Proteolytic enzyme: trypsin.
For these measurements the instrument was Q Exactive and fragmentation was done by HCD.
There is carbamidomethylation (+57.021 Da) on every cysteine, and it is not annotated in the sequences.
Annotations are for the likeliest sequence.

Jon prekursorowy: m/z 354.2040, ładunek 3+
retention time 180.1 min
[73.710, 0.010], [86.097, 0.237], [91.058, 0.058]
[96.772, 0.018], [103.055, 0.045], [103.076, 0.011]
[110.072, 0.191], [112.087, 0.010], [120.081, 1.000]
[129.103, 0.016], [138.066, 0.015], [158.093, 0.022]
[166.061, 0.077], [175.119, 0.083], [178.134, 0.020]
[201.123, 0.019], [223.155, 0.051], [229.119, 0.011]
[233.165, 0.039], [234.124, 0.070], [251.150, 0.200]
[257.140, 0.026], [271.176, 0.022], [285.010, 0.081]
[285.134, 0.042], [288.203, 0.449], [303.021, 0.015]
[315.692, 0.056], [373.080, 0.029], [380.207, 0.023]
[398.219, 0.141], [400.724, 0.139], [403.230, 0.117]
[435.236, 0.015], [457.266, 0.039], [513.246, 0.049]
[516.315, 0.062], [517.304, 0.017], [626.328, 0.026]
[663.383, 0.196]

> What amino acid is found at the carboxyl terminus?
Arginine, written R.

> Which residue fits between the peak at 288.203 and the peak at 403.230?
Gap of 115.027 observed, consistent with residue mass 115.027 for aspartate (D).

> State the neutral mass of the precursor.
Subtract 1.00728 from the m/z and multiply the result by 3: 1059.590 Da.

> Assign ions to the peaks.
{"175.119": "y1+", "288.203": "y2+", "403.230": "y3+", "516.315": "y4+", "663.383": "y5+", "400.724": "y6++", "457.266": "y7++", "398.219": "b3+", "158.093": "y1-NH3+", "271.176": "y2-NH3+", "380.207": "b3-H2O+", "233.165": "a2+", "201.123": "internal LD-CO", "223.155": "internal LH-CO", "229.119": "internal LD", "251.150": "internal LH", "257.140": "internal HF-CO", "285.134": "internal HF", "513.246": "internal HFLD", "86.097": "immonium L/I", "110.072": "immonium H", "112.087": "immonium R-NH3", "120.081": "immonium F"}

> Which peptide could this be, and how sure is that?
FLHFLDLR
Assignment confidence: 99%
Lower-ranked matches: n/a

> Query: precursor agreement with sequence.
Using the theoretical m/z of 354.2028, one obtains an error of +3.4 ppm.

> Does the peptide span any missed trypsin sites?
Missed cleavages: none.

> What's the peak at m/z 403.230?
The peak at m/z 403.230 is y3+: the last 3 residues (DLR), charge 1+.